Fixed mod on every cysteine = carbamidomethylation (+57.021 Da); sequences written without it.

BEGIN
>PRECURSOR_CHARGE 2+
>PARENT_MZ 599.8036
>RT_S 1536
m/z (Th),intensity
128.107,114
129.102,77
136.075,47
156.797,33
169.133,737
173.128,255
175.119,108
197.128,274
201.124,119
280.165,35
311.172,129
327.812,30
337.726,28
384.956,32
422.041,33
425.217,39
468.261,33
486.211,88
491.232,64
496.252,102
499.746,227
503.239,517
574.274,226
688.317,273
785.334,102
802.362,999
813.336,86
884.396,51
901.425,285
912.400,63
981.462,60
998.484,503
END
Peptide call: VTPVNNAPCAR
Assignment confidence: confident
Mods: only the fixed ones; Formula: C49H83N17O16S; Monoisotopic mass: 1197.5924 Da; Share of listed intensity explained: 90%; Source protein: Amidase, hydantoinase/carbamoylase (Family) (Rmet_1945, Q1LM02); Protein positions: 330-340; Organism: Cupriavidus metallidurans; Precursor neutral mass: 1197.593 Da
Peak assignments:
169.133 → int(PV-CO)
173.128 → a2
175.119 → y1
197.128 → int(PV)
201.124 → b2
280.165 → b3-H2O
311.172 → int(PVN)
425.217 → int(PVNN)
486.211 → y4-NH3
491.232 → y9-NH3++
496.252 → int(PVNNA)
499.746 → y9++
503.239 → y4
574.274 → y5
688.317 → y6
785.334 → y7-NH3
802.362 → y7
884.396 → y8-NH3
901.425 → y8
981.462 → y9-NH3
998.484 → y9

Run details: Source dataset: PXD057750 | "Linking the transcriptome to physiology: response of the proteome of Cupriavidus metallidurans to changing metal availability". The analysed material came from Cupriavidus metallidurans CH34. Sample conditions: medium: Tris-buffered mineral salt medium with sodium gluconate. Cleaved with trypsin. Which instrument and fragmentation? Orbitrap Exploris 480 and HCD.